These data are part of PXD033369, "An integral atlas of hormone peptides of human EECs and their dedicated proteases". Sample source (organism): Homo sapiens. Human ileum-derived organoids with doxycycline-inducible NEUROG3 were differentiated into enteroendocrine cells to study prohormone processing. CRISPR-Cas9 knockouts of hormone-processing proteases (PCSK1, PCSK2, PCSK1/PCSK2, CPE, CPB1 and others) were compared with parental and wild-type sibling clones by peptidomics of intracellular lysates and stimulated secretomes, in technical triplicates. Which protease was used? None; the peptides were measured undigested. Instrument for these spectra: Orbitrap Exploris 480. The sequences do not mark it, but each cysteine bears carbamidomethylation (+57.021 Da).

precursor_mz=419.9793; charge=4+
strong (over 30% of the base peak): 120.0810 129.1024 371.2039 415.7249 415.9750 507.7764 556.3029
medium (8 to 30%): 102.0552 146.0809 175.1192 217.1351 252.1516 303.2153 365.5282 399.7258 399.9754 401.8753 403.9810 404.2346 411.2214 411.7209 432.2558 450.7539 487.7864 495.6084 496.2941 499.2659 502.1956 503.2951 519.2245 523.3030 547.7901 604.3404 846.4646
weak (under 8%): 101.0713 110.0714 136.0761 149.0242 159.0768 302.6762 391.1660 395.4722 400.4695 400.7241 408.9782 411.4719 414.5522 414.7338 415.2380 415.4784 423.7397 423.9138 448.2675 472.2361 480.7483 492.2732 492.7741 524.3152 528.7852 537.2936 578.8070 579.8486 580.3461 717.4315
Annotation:
175.12,y1
303.22,y2
432.26,y3
503.30,y4
252.15,y4++
604.34,y5
302.68,y5++
717.43,y6
846.46,y7
423.74,y7++
487.79,y8++
523.30,y9++
579.85,y10++
391.17,b3
519.22,b4
480.75,b8++
537.29,b9++
415.24,y3-NH3
414.73,y7-H2O++
502.20,b4-NH3
472.24,b8-NH3++
578.81,b10-H2O++
403.98,precursor-CH4SO++++
415.48,precursor-H2O++++
415.72,precursor-NH3++++
101.07,imm. Q
102.06,imm. E
404.23,precursor-CH4SO++++ 13C
415.98,precursor-NH3++++ 13C
580.35,y10++ 13C
Candidate: KM[Oxidation]DQLAKELTAEKR, probability 0.90
Formula: C70H125N21O24S | Monoisotopic mass: 1675.8927 Da | Precursor error: -2.7 ppm | Matched intensity: 39% | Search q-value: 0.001 | Source protein: Chromogranin-A (CHGA, P10645)